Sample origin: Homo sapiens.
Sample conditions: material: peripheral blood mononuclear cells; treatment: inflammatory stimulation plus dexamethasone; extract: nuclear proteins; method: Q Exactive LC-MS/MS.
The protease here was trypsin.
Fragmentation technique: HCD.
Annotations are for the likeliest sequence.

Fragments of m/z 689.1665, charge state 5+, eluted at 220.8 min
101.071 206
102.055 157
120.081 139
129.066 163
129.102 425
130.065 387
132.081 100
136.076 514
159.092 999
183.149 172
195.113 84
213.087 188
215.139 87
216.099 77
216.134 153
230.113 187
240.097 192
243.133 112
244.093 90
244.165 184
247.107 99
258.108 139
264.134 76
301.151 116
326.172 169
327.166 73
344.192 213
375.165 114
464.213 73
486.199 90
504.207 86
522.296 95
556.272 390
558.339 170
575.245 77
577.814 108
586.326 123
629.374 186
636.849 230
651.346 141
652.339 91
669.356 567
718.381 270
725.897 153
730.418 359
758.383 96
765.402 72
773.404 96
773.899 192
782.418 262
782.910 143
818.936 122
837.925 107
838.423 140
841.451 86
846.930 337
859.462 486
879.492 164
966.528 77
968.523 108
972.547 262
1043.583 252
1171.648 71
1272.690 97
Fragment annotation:
244.165,y2 +PK
558.339,y5 +GRT
629.374,y6 +A
730.418,y7 +T
859.462,y8 +E
972.547,y9 +I
1043.583,y10 +A
522.296,y10++
1171.648,y11 +Q
586.326,y11++
1272.690,y12 +T
636.849,y12++
718.381,y13++ +Y
846.930,y15++ +EQ
216.134,b2 +KS
344.192,b3 +Q
556.272,b5 +PD
669.356,b6 +L
879.492,b8 +PI
966.528,b9 +S
725.897,b13++
818.936,b14++ +W
129.102,y1-H2O
841.451,y8-H2O
577.814,y11-NH3++
773.404,y14-H2O++
773.899,y14-NH3++
837.925,y15-H2O++
838.423,y15-NH3++
327.166,b3-NH3
651.346,b6-H2O
129.066,internal-AG
213.087,internal-PD
215.139,internal-LE-CO
216.099,internal-SQ
230.113,internal-TQ
240.097,internal-EQ-H2O
243.133,internal-LE
244.093,internal-DQ
258.108,internal-EQ
301.151,internal-TQA
326.172,internal-PDL
464.213,internal-YTQA
101.071,immonium Q
102.055,immonium E
136.076,immonium Y
159.092,immonium W
Candidate: KSQPDLPISKIDQWLEQYTQAIETAGRTPK [confident, 99%]
Modifications: none
Calculated monoisotopic mass: 3440.7940 Da
Error: +0.6 ppm
Share of listed intensity explained: 82%
Species: Homo sapiens
Residues the ladder does not order: K1-S2, P4-D5, P7-I8, K10-Q13, E16-Q17, G26-T28, P29-K30